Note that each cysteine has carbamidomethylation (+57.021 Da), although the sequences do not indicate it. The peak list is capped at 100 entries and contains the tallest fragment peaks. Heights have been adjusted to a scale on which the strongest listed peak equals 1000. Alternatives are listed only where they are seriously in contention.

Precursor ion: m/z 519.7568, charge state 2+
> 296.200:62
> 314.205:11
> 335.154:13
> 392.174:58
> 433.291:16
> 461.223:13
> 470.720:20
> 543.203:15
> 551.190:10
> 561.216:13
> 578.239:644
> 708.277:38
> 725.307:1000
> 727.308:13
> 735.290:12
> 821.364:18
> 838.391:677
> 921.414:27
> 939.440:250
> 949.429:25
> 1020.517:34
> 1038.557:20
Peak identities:
  335.15 y2
  392.17 y3
  578.24 y5
  725.31 y6
  838.39 y7
  939.44 y8
  314.21 b3
  561.22 y5-NH3
  708.28 y6-NH3
  821.36 y7-NH3
  461.22 y8-H2O²⁺
  296.20 b3-H2O
ID: VTLFGEGCR (confidence 99%)
PTMs: only the fixed ones; Elemental formula: C44H71N13O14S; Calculated mass: 1037.4964 Da; Share of listed intensity explained: 94%; Cleavages seen: 6 of 8; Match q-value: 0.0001; Stretches of unproven order: G5-E6, C8-R9

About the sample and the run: Origin (species): Phytophthora nicotianae. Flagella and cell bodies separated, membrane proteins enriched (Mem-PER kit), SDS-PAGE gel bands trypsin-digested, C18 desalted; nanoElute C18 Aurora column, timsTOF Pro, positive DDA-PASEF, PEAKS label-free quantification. Conditions of this sample: material: zoospore flagella membrane fraction; time: zoospore stage; medium: V8 liquid medium, then 2% water agar for 7 days, zoospores released in water; extract: membrane-enriched (Mem-PER), SDS-PAGE gel band in-gel tryptic digest. The peptides come from proteins digested with trypsin. The mass spectrometer used for acquisition was timsTOF Pro.